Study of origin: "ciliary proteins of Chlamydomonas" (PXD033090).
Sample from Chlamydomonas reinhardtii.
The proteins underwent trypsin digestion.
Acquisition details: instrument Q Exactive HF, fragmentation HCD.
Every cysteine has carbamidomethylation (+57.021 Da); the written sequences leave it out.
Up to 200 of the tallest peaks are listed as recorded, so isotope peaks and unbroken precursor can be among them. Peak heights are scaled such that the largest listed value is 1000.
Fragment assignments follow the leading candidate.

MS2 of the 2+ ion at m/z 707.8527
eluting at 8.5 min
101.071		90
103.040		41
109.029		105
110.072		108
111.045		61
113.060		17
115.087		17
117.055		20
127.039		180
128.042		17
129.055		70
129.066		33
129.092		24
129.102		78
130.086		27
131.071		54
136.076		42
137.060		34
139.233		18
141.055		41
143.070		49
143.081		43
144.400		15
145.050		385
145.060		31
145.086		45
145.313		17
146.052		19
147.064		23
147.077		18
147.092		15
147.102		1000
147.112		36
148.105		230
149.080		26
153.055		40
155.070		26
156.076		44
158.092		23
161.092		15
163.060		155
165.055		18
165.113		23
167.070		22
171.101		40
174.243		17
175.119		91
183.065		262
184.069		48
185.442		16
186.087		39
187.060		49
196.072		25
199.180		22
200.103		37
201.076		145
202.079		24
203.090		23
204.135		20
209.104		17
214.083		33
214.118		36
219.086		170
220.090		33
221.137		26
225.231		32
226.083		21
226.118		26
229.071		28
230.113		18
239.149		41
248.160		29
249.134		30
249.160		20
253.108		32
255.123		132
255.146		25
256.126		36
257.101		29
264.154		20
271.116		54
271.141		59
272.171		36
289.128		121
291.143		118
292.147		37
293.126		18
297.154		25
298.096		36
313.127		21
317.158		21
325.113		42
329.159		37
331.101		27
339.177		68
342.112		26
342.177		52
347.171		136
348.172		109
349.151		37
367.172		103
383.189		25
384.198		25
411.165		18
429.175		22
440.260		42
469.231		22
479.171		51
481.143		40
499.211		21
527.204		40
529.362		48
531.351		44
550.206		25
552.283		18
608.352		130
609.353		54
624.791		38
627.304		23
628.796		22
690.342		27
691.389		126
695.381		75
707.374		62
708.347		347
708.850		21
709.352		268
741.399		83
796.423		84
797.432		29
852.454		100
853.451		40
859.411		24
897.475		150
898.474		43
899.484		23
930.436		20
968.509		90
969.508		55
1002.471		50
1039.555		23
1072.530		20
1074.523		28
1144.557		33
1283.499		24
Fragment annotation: b2 at 145.060; y1-NH3 at 158.092; y1 at 175.119; b3-H2O at 214.083; y2-NH3 at 255.146; y2 at 272.171; b6-H2O at 429.175; y4 at 440.260; y6 at 608.352; y6 iso1 at 609.353; y14-NH3++ at 627.304; y7 at 695.381; y8 at 796.423; y8 iso1 at 797.432; y9 at 897.475; y9 iso1 at 898.474; y9 iso2 at 899.484; y10 at 968.509; y10 iso1 at 969.508; y11 at 1039.555
Shortlist:
1. GSSSGAATTSPAPAPR (90%)
Mods: none; Elemental formula: C57H95N19O23; Matched intensity: 12%; Backbone bonds with an ion: 10 of 15; Protein: Uncharacterized protein (CHLRE_02g147750v5, A0A2K3E3S5); Protein positions: 304-319; Species: Chlamydomonas reinhardtii